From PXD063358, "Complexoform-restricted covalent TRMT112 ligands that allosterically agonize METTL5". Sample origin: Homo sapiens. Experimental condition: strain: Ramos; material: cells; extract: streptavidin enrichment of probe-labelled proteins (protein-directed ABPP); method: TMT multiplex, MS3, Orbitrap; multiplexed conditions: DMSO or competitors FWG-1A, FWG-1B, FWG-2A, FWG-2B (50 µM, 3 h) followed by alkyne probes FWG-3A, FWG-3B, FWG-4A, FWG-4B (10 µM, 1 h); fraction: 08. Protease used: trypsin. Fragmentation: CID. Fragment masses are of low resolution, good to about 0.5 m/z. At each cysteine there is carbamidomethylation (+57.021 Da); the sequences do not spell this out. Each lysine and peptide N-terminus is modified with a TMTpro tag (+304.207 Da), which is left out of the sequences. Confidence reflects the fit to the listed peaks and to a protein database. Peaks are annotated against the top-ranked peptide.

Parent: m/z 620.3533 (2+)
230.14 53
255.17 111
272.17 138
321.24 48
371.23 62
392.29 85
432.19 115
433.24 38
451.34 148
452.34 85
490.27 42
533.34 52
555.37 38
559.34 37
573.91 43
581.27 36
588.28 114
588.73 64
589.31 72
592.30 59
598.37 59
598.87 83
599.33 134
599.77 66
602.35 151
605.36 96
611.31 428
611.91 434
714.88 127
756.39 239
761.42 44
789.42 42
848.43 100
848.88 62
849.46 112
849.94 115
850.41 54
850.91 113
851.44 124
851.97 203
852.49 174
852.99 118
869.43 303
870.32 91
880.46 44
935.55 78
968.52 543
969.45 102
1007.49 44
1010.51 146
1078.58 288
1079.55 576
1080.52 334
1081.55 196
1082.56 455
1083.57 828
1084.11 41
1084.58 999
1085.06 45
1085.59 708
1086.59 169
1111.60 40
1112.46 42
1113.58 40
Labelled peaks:
- y2-NH3, 255.17
- y2, 272.17
- y3, 371.23
- b1, 392.29
- a2, 451.34
- y5-NH3, 581.27
- y5, 598.37
- precursor-H2O²⁺, 611.31
- b4, 756.39
- y6, 761.42
- y7, 848.43
- b5-H2O, 851.44
- b5-NH3, 852.49
- b5, 869.43
- b5 isotope, 870.32
- b6, 968.52
- b6 isotope, 969.45
Best hit: SSYNLVPR
Certainty: 0.99
Monoisotopic mass: 1238.6944 Da
Mass error: -1.9 ppm
Bonds covered: 6 of 7
Protein match: Dihydroxyacetone phosphate acyltransferase (GNPAT, O15228)
Protein positions: 345-352
Neutral mass: 1238.692 Da